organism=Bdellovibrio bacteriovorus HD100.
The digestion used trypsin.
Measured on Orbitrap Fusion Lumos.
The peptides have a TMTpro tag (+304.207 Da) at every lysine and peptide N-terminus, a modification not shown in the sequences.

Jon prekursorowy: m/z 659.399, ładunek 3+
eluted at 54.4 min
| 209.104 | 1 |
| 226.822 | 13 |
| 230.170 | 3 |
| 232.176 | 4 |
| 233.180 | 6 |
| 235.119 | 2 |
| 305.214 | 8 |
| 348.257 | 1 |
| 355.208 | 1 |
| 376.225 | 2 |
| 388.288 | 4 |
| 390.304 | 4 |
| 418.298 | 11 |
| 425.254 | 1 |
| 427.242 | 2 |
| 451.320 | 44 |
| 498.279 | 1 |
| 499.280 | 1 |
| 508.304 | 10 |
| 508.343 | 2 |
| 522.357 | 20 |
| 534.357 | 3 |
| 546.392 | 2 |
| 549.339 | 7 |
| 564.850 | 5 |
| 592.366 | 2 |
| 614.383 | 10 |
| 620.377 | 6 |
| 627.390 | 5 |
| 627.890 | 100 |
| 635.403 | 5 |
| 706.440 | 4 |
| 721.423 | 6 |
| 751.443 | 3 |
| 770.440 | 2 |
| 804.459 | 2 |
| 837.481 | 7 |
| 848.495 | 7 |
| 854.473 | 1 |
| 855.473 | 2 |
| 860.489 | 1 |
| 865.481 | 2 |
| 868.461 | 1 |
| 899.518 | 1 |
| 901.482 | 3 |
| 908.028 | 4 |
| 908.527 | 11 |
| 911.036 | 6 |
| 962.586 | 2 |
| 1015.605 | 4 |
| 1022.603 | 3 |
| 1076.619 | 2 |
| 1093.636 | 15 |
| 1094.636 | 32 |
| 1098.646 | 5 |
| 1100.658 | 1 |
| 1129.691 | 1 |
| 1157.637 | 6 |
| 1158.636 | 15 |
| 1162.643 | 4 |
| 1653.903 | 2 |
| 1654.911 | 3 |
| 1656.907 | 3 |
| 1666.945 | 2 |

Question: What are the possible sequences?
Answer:
1. KYDLPHYK	99%

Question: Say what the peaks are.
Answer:
m/z 451.320: y1
m/z 614.383: y2
m/z 751.443: y3
m/z 376.225: y3^2
m/z 848.495: y4
m/z 1015.605: b3
m/z 508.304: b3^2
m/z 564.850: b4^2
m/z 305.214: intact tag

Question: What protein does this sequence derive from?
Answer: DNA topoisomerase (ATP-hydrolyzing) (top6A, Q6MJB7), residues 303 to 310.

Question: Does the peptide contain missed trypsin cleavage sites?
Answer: 1 missed, following K1.

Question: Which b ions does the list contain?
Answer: b3 and b4.